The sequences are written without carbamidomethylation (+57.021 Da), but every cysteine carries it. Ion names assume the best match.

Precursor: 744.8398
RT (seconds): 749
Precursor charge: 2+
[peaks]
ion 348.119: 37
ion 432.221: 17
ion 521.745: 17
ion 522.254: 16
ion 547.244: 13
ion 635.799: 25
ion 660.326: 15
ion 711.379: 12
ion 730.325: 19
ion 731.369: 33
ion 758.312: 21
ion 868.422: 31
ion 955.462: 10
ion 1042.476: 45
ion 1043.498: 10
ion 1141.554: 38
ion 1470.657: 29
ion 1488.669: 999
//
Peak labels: 432.221: y3 +QER | 547.244: y4 +D | 660.326: y5 +L | 731.369: y6 +A | 868.422: y7 +H | 955.462: y8 +S | 1042.476: y9 +S | 521.745: y9^2 | 1141.554: y10 +V | 635.799: y11^2 +E | 348.119: b3 +SME | 758.312: b7 | 1488.669: precursor
Proposed peptide: SMEVSSHALDQER [99%]
Molecular formula: C59H97N19O24S
Precursor error: -1.6 ppm
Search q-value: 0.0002
From protein: UDP-N-acetylmuramoyl-L-alanyl-D-glutamate--2,6-diaminopimelate ligase (murE, B2UPL3)
Protein's organism: Akkermansia muciniphila
Neutral mass: 1487.665 Da
Termini: one end was not made by the enzyme

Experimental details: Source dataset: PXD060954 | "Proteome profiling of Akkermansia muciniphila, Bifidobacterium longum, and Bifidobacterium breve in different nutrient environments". Sampled organism(s): Akkermansia muciniphila ATCC BAA-835. The sample: strain: ATCC BAA-835; treatment: monoculture; medium: BHI base medium; material: cell pellet; time: 24 h. Digestion: trypsin. Measured on timsTOF Pro.